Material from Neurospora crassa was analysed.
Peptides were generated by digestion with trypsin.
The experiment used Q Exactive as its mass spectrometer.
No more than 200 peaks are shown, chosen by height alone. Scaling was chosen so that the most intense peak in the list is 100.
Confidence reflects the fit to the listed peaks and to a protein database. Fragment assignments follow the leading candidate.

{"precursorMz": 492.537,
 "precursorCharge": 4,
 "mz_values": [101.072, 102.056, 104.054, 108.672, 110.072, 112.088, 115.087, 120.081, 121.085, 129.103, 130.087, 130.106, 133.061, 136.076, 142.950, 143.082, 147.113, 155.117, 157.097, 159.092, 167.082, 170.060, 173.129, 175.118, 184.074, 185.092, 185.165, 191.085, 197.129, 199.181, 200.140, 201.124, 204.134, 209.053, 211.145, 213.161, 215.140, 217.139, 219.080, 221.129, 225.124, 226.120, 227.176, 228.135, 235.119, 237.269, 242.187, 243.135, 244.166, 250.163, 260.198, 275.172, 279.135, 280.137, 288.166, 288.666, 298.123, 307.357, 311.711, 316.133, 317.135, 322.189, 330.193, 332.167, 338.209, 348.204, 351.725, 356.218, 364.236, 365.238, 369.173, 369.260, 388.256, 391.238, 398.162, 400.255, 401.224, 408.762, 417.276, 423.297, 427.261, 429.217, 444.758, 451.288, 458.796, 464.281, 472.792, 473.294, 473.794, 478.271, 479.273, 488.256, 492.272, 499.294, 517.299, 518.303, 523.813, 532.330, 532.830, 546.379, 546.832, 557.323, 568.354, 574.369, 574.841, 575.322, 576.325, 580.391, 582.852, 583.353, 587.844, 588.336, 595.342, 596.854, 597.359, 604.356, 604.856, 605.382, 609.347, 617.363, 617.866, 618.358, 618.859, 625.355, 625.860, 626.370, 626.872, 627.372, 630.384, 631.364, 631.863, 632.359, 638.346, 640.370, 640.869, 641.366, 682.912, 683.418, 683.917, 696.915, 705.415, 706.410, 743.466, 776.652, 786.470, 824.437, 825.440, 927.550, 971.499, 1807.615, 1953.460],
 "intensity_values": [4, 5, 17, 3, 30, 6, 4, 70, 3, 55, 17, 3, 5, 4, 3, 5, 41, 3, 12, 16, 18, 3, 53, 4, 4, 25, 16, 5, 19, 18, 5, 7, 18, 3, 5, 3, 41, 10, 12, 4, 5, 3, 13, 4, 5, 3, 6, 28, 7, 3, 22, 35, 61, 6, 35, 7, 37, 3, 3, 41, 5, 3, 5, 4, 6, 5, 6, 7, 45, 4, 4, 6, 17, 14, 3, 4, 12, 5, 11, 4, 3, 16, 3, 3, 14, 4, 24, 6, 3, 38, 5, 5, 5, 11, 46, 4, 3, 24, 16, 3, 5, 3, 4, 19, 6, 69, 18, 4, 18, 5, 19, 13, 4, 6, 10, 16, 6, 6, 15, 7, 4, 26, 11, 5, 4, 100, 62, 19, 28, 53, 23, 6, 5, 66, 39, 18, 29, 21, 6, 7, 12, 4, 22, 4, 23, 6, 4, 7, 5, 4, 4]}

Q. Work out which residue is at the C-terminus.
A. Lysine (K)

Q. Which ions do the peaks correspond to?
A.
y_1 +K	147.113
y_2 +L	260.198
y_3 +M	391.238
y_4 +S	478.271
y_5 +P	575.322
y_5^2+	288.166
b_2 +IV	213.161
b_3 +R	369.260
b_5^2+ +PR	311.711
b_7^2+ +PP	408.762
b_8^2+ +Q	472.792
b_10^2+ +FT	596.854
b_11^2+ +S	640.370
b_12^2+ +L	696.915
y_1-H2O	129.103
y_1-NH3	130.087
y_2-H2O	242.187
b_5-NH3	605.382
b_6-NH3^2+	351.725
b_7-NH3^2+	400.255
b_8-NH3	927.550
b_8-NH3^2+	464.281
b_10-H2O^2+	587.844
b_10-NH3^2+	588.336
b_11-H2O^2+	631.364
a_2	185.165
PSM-H2O internal	298.123
PSM internal	316.133
SML internal	332.167
LPSM internal	429.217
RPPQ internal	479.273
PRPPQ internal	576.325
Imm-Q	101.072
Imm-M	104.054
Imm-R-NH3	112.088
Imm-F	120.081
Imm-F M+1	121.085
y_1-H2O M+1	130.106
y_5^2+ M+1	288.666
PSM internal M+1	317.135
b_8^2+ M+1	473.294
b_8^2+ M+2	473.794
b_11-H2O^2+ M+1	631.863
b_11-H2O^2+ M+2	632.359
b_11^2+ M+1	640.869
b_11^2+ M+2	641.366

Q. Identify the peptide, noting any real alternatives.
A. IVRPRPPQFTSLPSMLK
Confidence: 99%

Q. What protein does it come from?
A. Pre-mRNA-processing factor 19 (NCU11357, A7UWZ9), residues 58 to 74.